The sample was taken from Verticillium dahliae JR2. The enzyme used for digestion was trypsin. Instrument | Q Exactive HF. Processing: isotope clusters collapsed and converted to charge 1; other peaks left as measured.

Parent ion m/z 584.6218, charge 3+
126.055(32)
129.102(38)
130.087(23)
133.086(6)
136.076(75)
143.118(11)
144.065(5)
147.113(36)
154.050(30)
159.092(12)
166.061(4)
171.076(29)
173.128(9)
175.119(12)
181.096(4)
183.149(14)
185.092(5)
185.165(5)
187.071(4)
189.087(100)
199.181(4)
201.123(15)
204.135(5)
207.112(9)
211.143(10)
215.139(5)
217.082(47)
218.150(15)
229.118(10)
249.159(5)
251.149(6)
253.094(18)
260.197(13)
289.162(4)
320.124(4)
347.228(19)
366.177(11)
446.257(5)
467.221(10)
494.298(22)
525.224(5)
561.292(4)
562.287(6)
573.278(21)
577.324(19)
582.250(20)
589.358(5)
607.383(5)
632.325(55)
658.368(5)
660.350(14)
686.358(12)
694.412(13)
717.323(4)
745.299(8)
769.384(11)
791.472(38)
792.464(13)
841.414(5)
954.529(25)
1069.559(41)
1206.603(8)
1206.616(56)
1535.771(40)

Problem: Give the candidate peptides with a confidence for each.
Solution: SETDIHDYPSLFSLK, 99%

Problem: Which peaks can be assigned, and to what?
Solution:
m/z 147.113: y1+
m/z 260.197: y2+
m/z 347.228: y3+
m/z 494.298: y4+
m/z 607.383: y5+
m/z 694.412: y6+
m/z 791.472: y7+
m/z 954.529: y8+
m/z 1069.559: y9+
m/z 1206.616: y10+
m/z 660.350: y11++
m/z 1535.771: y13+
m/z 217.082: b2+
m/z 129.102: y1-H2O+
m/z 130.087: y1-NH3+
m/z 189.087: a2+
m/z 173.128: int SL-CO
m/z 185.092: int PS
m/z 201.123: int SL
m/z 229.118: int DI
m/z 251.149: int IH
m/z 253.094: int HD
m/z 366.177: int DIH
m/z 136.076: Y immonium

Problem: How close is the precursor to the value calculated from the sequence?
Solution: Calculated m/z 584.6211 implies an error of +1.2 ppm.

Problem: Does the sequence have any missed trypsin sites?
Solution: Missed cleavages: none.